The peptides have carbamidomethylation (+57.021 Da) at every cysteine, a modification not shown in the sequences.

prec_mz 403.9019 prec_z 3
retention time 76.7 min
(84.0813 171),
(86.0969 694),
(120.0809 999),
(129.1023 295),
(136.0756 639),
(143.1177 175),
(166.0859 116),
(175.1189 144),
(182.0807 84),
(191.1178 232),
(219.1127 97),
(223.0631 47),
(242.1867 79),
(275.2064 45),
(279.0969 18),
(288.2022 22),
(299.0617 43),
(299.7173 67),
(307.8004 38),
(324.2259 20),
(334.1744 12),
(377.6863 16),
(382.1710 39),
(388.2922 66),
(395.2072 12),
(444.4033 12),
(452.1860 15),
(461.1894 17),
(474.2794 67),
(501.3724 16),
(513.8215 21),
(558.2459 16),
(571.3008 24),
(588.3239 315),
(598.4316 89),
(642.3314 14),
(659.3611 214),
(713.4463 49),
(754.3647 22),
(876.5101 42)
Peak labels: 275.2064 [y2 +KK], 388.2922 [y3 +L], 501.3724 [y4 +I], 598.4316 [y5 +P], 299.7173 [y5^2+], 713.4463 [y6 +D], 876.5101 [y7 +Y], 334.1744 [b3 +YGL], 129.1023 [y1-H2O], 324.2259 [internal PIL], 84.0813 [imm K-NH3], 86.0969 [imm L/I], 136.0756 [imm Y]
Top hit: YGLYDPILKK
Confidence in the match: almost certain
Mods: none
Formula: C59H92N12O15
Monoisotopic mass: 1208.6805 Da
Mass error: +2.8 ppm
Explained intensity: 43%
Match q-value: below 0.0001
Source protein: KASH (Klarsicht/ANC-1/Syne Homology) Domain Protein (kdp-1, Q95PZ1)
Species: Caenorhabditis elegans
Observed mass: 1208.684 Da
Stretches of unproven order: Y1-L3

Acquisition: organism=Caenorhabditis elegans. Sample details: material: whole worms; extract: tryptic digest of worm lysate. The peptides come from proteins digested with trypsin. The experiment used Q Exactive as its mass spectrometer.